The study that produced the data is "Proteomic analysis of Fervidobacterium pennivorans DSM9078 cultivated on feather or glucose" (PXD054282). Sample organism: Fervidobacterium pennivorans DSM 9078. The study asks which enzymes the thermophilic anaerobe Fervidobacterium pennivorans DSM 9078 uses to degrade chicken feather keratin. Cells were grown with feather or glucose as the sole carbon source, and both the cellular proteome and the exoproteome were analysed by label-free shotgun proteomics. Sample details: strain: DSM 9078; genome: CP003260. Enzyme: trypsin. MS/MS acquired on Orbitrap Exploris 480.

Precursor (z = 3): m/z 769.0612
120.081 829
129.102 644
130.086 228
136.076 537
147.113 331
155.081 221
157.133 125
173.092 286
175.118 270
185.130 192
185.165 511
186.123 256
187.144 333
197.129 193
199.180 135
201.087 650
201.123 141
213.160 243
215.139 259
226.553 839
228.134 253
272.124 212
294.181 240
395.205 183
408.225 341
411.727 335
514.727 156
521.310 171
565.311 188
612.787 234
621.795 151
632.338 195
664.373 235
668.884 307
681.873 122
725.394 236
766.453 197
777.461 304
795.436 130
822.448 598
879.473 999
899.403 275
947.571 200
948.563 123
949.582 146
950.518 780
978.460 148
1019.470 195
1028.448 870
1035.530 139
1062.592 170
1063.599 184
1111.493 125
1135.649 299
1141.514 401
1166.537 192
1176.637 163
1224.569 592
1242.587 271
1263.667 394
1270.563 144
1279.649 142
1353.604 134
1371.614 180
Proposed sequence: LSGHPMFEEITIAGPGFINFK (prob. 99%)
Molecular formula: C108H161N25O29S | Monoisotopic mass: 2304.1613 Da | Precursor mass error: +0.2 ppm | Share of listed intensity explained: 56% | Bond coverage: 14 of 20 | Neutral mass: 2304.162 Da
Marked peaks: {"147.113": "y1", "294.181": "y2", "408.225": "y3", "521.310": "y4", "725.394": "y6", "822.448": "y7", "411.727": "y7^2", "879.473": "y8", "950.518": "y9", "1063.599": "y10", "201.123": "b2", "395.205": "b4", "899.403": "b8", "1028.448": "b9", "514.727": "b9^2", "1141.514": "b10", "1242.587": "b11", "621.795": "b11^2", "129.102": "y1-18", "130.086": "y1-17", "1224.569": "b11-18", "612.787": "b11-18^2", "155.081": "internal GP", "157.133": "internal IA-28", "185.130": "internal IA", "187.144": "internal IT-28", "197.129": "internal IT-18", "215.139": "internal IT", "228.134": "internal IN", "120.081": "imm F"}